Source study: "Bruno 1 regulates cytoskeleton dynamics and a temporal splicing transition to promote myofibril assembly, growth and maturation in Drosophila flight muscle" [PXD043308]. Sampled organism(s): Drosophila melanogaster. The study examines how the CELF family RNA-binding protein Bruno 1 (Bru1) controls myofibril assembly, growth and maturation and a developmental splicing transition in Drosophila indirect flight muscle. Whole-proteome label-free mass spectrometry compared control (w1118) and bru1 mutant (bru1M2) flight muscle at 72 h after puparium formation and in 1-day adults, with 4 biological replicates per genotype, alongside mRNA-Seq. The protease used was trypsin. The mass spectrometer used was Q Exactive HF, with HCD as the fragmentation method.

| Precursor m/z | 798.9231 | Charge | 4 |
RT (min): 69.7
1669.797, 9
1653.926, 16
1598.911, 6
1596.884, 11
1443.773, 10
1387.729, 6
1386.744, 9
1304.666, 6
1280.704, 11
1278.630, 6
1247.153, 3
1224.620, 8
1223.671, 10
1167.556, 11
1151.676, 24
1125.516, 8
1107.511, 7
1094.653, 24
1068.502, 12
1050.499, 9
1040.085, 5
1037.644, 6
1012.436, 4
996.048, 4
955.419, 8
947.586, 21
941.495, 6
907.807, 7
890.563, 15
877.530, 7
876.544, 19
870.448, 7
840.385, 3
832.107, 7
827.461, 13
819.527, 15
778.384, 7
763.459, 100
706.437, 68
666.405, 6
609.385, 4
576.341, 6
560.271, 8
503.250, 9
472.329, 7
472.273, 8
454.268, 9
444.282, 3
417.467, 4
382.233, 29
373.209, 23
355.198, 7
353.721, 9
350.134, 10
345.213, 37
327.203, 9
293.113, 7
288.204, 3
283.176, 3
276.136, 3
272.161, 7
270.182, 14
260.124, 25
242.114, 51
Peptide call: TTGIVLDSGDGVSHTVPIYEGFALPH(+57.02)AILR
Probability: 70%
Neutral mass: 3191.663 Da
Marked peaks:
mz,ion
242.114,b3-H2O
260.124,b3
270.182,GIV internal
272.161,TGI internal
276.136,GFA internal
288.204,y2
293.113,YE internal
345.213,a4
350.134,YEG internal
355.198,b4-H2O
373.209,b4
382.233,y6++
444.282,a5
454.268,b5-H2O
472.273,b5
472.329,y4
503.250,PIYE internal
560.271,PIYEG internal
576.341,y10++
666.405,y5
763.459,y6
827.461,y14++
876.544,y7
907.807,y25+++
947.586,y8
996.048,y17++
1094.653,y9
1151.676,y10
1247.153,y23++
1280.704,y11
1304.666,y24++
1443.773,y12
1653.926,y14